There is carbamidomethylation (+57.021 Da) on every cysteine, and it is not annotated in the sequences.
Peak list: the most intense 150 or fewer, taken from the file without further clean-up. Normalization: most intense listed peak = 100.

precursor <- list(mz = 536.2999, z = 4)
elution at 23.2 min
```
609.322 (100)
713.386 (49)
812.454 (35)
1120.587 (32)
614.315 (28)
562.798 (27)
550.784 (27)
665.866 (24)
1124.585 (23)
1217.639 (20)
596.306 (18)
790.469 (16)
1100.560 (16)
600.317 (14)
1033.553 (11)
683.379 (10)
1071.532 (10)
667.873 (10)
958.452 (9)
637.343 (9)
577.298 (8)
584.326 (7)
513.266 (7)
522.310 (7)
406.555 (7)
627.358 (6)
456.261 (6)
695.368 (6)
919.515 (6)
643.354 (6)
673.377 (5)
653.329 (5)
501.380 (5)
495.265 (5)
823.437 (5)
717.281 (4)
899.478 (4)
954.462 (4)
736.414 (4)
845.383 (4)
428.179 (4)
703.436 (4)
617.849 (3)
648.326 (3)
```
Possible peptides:
- KAEPSTVVLPSNESSDKLLK (prob. 99%)
Molecular formula: C93H160N24O33; Intensity explained: 63%; Backbone bonds with an ion: 11 of 19; Observed mass: 2141.170 Da; Residues the ladder does not order: K1-S5, S15-D16, K17-K20
Interpreted peaks: 406.555 y(11)^3, 428.179 internal PSNE, 501.380 y(4), 513.266 b(5), 596.306 b(6)-18, 600.317 y(11)-18^2, 609.322 y(11)^2, 614.315 b(6), 665.866 y(12)^2, 695.368 b(7)-18, 703.436 y(6), 713.386 b(7), 790.469 y(7), 812.454 b(8), 919.515 y(8), 1033.553 y(9), 1120.587 y(10), 1217.639 y(11)

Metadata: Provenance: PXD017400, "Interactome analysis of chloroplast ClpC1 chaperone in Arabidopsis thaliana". Derived from Arabidopsis thaliana. Sample conditions: material: rosette leaf, StrepTactin affinity eluate. Enzyme used for proteolysis: trypsin. Recorded on Q Exactive.